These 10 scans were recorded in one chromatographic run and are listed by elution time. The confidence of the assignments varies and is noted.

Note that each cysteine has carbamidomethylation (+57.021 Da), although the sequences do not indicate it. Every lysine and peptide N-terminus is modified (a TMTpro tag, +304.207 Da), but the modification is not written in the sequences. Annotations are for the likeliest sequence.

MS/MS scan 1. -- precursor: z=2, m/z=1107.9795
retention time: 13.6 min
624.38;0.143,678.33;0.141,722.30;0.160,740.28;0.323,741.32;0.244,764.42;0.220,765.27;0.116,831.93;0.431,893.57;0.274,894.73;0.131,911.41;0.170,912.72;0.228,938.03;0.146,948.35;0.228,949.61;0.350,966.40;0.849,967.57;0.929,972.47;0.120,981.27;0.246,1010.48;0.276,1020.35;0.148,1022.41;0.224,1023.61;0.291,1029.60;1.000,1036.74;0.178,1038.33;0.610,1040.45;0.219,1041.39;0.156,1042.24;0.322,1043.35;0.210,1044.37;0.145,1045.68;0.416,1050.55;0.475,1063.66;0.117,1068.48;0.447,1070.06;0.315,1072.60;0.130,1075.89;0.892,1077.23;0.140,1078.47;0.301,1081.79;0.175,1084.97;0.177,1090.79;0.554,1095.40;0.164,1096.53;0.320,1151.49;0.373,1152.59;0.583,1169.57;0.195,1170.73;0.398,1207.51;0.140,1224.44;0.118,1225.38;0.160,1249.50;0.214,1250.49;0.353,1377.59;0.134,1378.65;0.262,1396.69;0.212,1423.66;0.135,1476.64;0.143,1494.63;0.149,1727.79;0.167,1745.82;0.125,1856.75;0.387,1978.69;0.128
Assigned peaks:
* 740.28 = y6+
* 966.40 = y8+ +PE
* 1095.40 = y9+ +E
* 1224.44 = y10+ +E
* 624.38 = b2+ +YR
* 1249.50 = b7+
* 722.30 = y6-H2O+
* 948.35 = y8-H2O+
* 1207.51 = y10-NH3+
* 678.33 = b3-NH3+
* 764.42 = b4-H3PO4+
* 893.57 = b5-H3PO4+
* 1022.41 = b6-H3PO4+
* 1151.49 = b7-H3PO4+
* 1377.59 = b9-H3PO4+
* 765.27 = b4-H3PO4+ isotope
* 894.73 = b5-H3PO4+ isotope
Top candidate: YRAS[+79.9663]EEEPEYGEESR
Conf.: 0.85
Could also be: YRASEEEPEYGEES[+79.9663]R [0.10]
The doubt is over which residue is modified.
Formula: C84[13C]7H137N22[15N]2O38P
Intensity explained: 22%

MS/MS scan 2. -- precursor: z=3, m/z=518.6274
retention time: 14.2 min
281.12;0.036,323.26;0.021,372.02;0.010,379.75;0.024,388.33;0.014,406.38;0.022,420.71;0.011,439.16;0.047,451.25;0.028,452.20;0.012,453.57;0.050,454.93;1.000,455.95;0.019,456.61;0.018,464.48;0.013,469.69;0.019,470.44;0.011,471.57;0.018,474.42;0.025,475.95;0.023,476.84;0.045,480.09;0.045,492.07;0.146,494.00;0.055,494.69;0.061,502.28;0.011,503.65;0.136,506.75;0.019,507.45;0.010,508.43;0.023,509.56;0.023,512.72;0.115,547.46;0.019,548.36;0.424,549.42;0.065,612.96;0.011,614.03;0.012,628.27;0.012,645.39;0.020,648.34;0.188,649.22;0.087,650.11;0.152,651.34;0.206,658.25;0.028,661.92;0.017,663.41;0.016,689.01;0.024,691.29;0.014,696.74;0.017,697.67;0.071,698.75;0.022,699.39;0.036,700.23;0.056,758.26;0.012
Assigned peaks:
* 451.25 = y1+ +K
* 548.36 = y2+ +P
* 503.65 = b6++ or b7-H3PO4++
* 512.72 = parent-H2O+++
* 549.42 = y2+ isotope
Top candidate: RS[+79.9663]PSPPPK
Conf.: 0.50
Could also be: RSPS[+79.9663]PPPK [0.05]
The doubt is over which residue is modified.

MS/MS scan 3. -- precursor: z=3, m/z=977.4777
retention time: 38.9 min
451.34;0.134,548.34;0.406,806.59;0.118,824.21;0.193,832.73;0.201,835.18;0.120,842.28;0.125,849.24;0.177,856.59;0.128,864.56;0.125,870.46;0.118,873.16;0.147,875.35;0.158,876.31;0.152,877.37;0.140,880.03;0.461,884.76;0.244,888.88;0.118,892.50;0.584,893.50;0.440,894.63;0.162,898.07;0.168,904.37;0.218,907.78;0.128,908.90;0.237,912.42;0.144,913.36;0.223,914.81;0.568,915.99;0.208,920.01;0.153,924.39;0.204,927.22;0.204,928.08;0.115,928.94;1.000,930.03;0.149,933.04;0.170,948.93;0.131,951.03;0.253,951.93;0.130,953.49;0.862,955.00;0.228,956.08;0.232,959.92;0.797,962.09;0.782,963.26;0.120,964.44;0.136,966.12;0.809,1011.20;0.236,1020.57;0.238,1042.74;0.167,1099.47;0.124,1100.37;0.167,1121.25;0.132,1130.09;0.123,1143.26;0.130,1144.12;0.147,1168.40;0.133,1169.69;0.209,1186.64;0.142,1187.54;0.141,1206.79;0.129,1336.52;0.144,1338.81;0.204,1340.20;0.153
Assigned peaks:
* 451.34 = y1+ +K
* 548.34 = y2+ +P
* 892.50 = y5+ +PCS
* 1020.57 = y6+ +Q
* 873.16 = y13++
* 1186.64 = b9+
* 912.42 = b15++
* 956.08 = b16++ +S
* 1143.26 = b20-H3PO4++
* 875.35 = b6+ or y5-NH3+
* 1099.47 = b8+ or b19-H3PO4++
Top candidate: EGASLLSHSPGTS[+79.9663]SQSQPCSPK
Conf.: 0.25
Could also be: EGASLLSHSPGTSS[+79.9663]QSQPCSPK [0.25]; EGASLLSHSPGTSSQS[+79.9663]QPCSPK [0.10]; EGASLLSHSPGT[+79.9663]SSQSQPCSPK [0.10]
The doubt is over which residue is modified.

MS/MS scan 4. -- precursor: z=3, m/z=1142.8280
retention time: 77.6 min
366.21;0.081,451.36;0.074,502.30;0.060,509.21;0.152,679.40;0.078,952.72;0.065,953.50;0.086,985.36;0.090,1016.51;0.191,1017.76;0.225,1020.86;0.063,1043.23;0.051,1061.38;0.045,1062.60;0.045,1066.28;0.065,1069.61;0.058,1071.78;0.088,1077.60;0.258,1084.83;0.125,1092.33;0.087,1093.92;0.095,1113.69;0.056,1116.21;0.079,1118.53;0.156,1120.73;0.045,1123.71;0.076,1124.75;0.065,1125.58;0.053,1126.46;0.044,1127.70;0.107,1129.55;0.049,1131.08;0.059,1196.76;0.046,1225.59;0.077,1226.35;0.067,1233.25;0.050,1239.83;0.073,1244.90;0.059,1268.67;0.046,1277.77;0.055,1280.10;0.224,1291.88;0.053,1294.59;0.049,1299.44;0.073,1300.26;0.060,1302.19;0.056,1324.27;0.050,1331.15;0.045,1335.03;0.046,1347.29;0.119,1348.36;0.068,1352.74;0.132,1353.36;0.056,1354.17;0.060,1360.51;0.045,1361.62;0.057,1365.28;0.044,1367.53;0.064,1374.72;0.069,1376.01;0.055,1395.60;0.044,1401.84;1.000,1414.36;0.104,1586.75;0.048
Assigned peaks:
* 1016.51 = y8+
* 509.21 = y8++
* 1017.76 = y25+++
* 502.30 = b3-H3PO4+
* 679.40 = b4-H2O+
* 985.36 = b15-H3PO4++
* 1092.33 = b17-H3PO4++
* 1127.70 = y9-H2O+ or y18++
Top candidate: AGS[+79.9663]PLCNSNLQDS[+79.9663]EEDVEPPSYHLFR isolated at M+1
Conf.: 0.30
Could also be: AGS[+79.9663]PLCNS[+79.9663]NLQDSEEDVEPPSYHLFR isolated at M+1 [0.20]
The doubt is over which residue is modified.

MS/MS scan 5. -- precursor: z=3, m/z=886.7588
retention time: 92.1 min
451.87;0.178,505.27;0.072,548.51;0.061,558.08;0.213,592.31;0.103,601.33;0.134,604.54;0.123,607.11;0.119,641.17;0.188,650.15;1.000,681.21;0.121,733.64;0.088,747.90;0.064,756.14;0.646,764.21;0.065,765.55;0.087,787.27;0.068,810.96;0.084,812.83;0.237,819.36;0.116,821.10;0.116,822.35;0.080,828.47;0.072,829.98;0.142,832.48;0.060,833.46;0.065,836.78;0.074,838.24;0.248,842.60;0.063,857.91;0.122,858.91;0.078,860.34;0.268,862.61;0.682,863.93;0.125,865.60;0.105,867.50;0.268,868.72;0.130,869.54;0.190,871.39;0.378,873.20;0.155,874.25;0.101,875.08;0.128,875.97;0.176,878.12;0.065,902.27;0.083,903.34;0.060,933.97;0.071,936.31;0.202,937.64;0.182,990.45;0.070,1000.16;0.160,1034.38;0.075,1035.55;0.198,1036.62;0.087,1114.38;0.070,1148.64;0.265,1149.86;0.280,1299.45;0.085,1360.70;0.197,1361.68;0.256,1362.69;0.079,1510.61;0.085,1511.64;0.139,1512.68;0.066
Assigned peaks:
* 765.55 = y5+
* 902.27 = y6+ +H
* 451.87 = y6++
* 1114.38 = y8+ +PD
* 558.08 = y8++
* 601.33 = y9++ +S
* 650.15 = y10++ +P
* 1510.61 = y12+ +PD
* 756.14 = y12++
* 505.27 = b2+ +SL
* 604.54 = b3+ +V
* 936.31 = b6+ +GCD
* 1035.55 = b7+ +V
* 1148.64 = b8+ +L
* 1360.70 = b10+ +PD
* 681.21 = b10++
* 990.45 = y16-H2O++
* 903.34 = y6+ isotope
* 1036.62 = b7+ isotope
Top candidate: SLVGCDVLPDPSPDHLY[+79.9663]SFR
Conf.: 0.45
Could also be: SLVGCDVLPDPS[+79.9663]PDHLYSFR [0.30]; SLVGCDVLPDPSPDHLYS[+79.9663]FR [0.20]
The doubt is over which residue is modified.

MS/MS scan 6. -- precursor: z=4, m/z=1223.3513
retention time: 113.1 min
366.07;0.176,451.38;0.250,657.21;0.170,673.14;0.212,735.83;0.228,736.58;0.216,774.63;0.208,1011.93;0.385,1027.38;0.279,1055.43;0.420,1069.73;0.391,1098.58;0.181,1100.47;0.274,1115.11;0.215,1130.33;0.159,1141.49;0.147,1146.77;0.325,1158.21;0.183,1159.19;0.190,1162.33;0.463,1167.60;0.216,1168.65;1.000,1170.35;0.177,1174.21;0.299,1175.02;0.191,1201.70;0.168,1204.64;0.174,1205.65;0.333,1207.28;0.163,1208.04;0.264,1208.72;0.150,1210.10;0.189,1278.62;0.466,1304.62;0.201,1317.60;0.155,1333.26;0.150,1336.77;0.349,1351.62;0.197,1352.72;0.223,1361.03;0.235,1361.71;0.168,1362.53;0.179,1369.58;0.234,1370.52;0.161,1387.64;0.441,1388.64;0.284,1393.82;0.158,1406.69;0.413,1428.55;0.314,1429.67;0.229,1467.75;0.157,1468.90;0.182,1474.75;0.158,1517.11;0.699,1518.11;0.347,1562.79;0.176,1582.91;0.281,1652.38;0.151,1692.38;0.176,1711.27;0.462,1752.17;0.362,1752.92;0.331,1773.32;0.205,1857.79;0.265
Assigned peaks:
* 451.38 = y1+ +K
* 774.63 = y4+ +PLL
* 735.83 = y11++
* 1317.60 = y21++
* 1361.03 = y22++ +S
* 1517.11 = y25++ +PTL
* 1011.93 = y25+++
* 1055.43 = y26+++ +M
* 1098.58 = y27+++ +E
* 1752.17 = y29++ +PI
* 1168.65 = y29+++
* 1387.64 = b10+
* 1857.79 = b14+
* 1141.49 = b8-NH3+
* 1369.58 = b10-H2O+
* 1474.75 = b24-H2O++
* 1027.38 = b7-H2O+ or y16++
* 1370.52 = b10-H2O+ isotope
* 1388.64 = b10+ isotope
Top candidate: SSS[+79.9663]PTNSLTQPIEMPTLSSS[+79.9663]PTEERPTVGPGQQDNPLLK isolated at M+1
Conf.: 0.25
Could also be: SS[+79.9663]SPTNSLTQPIEMPTLSSS[+79.9663]PTEERPTVGPGQQDNPLLK isolated at M+1 [0.05]; SSS[+79.9663]PTNSLTQPIEMPTLSSSPTEERPT[+79.9663]VGPGQQDNPLLK isolated at M+1 [0.05]; SSS[+79.9663]PTNSLTQPIEMPTLSS[+79.9663]SPTEERPTVGPGQQDNPLLK isolated at M+1 [0.05]
The doubt is over which residue is modified.

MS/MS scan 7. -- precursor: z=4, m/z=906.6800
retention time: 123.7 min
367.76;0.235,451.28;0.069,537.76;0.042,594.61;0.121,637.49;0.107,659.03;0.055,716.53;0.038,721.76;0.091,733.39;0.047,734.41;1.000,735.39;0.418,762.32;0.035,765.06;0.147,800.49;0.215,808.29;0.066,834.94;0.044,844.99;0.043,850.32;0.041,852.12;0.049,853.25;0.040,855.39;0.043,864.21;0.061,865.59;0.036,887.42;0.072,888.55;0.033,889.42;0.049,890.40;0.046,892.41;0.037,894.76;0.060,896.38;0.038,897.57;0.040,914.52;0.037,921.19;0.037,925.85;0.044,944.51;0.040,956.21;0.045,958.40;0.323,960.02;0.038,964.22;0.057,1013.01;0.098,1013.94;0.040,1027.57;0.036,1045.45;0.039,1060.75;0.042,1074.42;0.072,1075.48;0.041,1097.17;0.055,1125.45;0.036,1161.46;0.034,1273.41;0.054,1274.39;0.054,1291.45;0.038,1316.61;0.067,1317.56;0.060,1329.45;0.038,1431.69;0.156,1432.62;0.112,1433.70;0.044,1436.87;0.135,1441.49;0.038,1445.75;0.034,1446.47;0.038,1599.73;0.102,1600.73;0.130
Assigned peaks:
* 451.28 = y1+ +K
* 637.49 = y2+ +W
* 734.41 = y3+ +P
* 367.76 = y3++
* 1013.01 = y15++
* 1097.17 = y17++ +PA
* 1074.42 = b7+
* 594.61 = b8++ +L
* 1316.61 = b9+ +E
* 1431.69 = b10+ +D
* 765.06 = b11++ +P
* 1599.73 = b12+ +A
* 800.49 = b12++
* 914.52 = b14++ +PM
* 1436.87 = b24-H2O++
* 735.39 = y3+ isotope
* 1075.48 = b7+ isotope
* 1317.56 = b9+ isotope
* 1432.62 = b10+ isotope
Top candidate: AFSYDDALEDPAPMT[+79.9663]PPPSDMGSIPWK
Conf.: 0.75
Could also be: AFSYDDALEDPAPMTPPPSDMGS[+79.9663]IPWK [0.05]; AFSYDDALEDPAPMTPPPS[+79.9663]DMGSIPWK [0.05]
The doubt is over which residue is modified.

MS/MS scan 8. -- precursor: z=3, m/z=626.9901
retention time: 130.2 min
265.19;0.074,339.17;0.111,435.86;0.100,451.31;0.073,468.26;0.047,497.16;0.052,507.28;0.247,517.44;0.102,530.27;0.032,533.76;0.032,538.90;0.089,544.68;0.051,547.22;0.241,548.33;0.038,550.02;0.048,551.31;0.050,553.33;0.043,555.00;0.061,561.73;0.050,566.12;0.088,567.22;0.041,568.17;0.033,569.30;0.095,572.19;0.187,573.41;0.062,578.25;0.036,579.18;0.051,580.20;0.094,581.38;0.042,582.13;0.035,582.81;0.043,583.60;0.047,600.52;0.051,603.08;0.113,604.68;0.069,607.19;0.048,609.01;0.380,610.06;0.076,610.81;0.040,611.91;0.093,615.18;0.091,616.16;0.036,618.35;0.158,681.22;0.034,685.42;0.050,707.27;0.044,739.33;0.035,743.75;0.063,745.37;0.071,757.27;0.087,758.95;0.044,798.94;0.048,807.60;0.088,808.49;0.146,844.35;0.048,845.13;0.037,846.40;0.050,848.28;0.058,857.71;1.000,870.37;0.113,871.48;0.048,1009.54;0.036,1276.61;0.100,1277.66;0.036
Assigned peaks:
* 265.19 = y2+ +VF
* 603.08 = y5+ +PLQ
* 846.40 = y7+ +DQ
* 1009.54 = y8+ +Y
* 757.27 = b4+
* 870.37 = b5+ +L
* 435.86 = b5++
* 517.44 = b6++ +Y
* 1276.61 = b8+ +DQ
* 857.71 = b12++
* 739.33 = b4-H2O+
* 468.26 = b6-H3PO4++
* 758.95 = b11-H3PO4++
* 871.48 = b5+ isotope
* 1277.66 = b8+ isotope
Top candidate: S[+79.9663]ATLLYDQPLQVF
Conf.: 0.35
Could also be: SAT[+79.9663]LLYDQPLQVF [0.35]
The doubt is over which residue is modified.

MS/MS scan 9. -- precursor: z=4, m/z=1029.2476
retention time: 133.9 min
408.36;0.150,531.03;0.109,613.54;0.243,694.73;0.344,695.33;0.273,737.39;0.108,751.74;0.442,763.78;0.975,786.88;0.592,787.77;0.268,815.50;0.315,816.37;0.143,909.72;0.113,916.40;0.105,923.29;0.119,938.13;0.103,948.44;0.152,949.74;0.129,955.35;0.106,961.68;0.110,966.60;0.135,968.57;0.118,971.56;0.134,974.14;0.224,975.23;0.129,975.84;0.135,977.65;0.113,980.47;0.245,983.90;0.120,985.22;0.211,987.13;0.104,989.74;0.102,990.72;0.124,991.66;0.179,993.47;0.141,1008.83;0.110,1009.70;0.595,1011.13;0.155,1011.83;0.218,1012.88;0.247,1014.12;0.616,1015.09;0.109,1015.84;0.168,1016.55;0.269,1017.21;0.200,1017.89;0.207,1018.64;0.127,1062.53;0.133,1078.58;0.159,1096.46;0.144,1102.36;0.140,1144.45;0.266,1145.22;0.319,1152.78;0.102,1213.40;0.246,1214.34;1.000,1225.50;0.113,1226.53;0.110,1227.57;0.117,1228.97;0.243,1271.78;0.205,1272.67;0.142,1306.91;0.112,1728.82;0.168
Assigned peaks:
* 815.50 = y5+
* 408.36 = y5++
* 1096.46 = y18++
* 1144.45 = y19++ +P
* 763.78 = y19+++
* 1271.78 = y21++ +SS[+79.9663]
* 909.72 = y23+++ +LA
* 1078.58 = b7+
* 1225.50 = b8+ +F
* 1728.82 = b13-H3PO4+
* 786.88 = b11++ or y20-H3PO4+++
* 816.37 = y5+ isotope
Top candidate: IMNQASEFYLASS[+79.9663]PPSGSFMDDSAMHIPPGLK
Conf.: 0.60
Could also be: IMNQASEFYLAS[+79.9663]SPPSGSFMDDSAMHIPPGLK [0.10]; IMNQASEFYLASSPPSGSFMDDS[+79.9663]AMHIPPGLK [0.05]
The doubt is over which residue is modified.

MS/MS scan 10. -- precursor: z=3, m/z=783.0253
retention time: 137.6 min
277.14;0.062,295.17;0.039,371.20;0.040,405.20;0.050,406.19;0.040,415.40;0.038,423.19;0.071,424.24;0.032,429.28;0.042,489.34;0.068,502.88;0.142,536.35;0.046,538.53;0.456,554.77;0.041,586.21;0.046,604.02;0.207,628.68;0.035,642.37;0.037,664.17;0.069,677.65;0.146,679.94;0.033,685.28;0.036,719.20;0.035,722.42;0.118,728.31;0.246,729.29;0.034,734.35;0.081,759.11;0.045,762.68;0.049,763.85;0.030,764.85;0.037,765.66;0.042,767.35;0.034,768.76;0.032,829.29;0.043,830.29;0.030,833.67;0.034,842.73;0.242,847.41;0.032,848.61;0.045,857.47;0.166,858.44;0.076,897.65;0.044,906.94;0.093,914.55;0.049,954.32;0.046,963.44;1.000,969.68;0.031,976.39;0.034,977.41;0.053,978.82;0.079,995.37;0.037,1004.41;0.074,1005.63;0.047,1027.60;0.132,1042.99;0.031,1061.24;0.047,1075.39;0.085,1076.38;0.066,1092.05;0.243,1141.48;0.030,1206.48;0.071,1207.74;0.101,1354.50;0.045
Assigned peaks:
* 295.17 = y2+ +EF
* 423.19 = y3+ +Q
* 536.35 = y4+ +I
* 664.17 = y5+ +Q
* 1141.48 = y9+
* 1004.41 = b6+
* 502.88 = b6++
* 1075.39 = b7+ +A
* 538.53 = b7++
* 1206.48 = b8+ +M
* 604.02 = b8++
* 677.65 = b9++ +F
* 842.73 = b12++ +DQS
* 963.44 = b14++ +QI
* 277.14 = y2-H2O+
* 405.20 = y3-H2O+
* 734.35 = y6-NH3+
* 554.77 = b8-H3PO4++
* 857.47 = b5+ or b13-H3PO4++
* 1076.38 = b7+ isotope
Top candidate: ATS[+79.9663]NVFAMFDQSQIQEF
Conf.: 0.65
Could also be: AT[+79.9663]SNVFAMFDQSQIQEF [0.25]
The doubt is over which residue is modified.

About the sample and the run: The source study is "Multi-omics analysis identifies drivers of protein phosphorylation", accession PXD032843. Source species: Mus musculus. Urea lysis, reduction/alkylation, Lys-C/trypsin digestion, TMT16plex (heart, kidney) or TMT11plex (liver) labelling with pooled reference channel, Fe-NTA phosphopeptide enrichment; nanoLC on Orbitrap Eclipse/Lumos, SPS-MS3, FAIMS. Experimental condition: strain: Collaborative Cross strains (mixed in multiplex); material: kidney; treatment: fasted 6 hours; extract: Fe-NTA phosphopeptide enrichment; multiplexed samples: male and female mice of 58 Collaborative Cross strains plus pooled reference. Digestion protease: trypsin. These are CID spectra. Expect fragment mass errors of up to 0.5 m/z.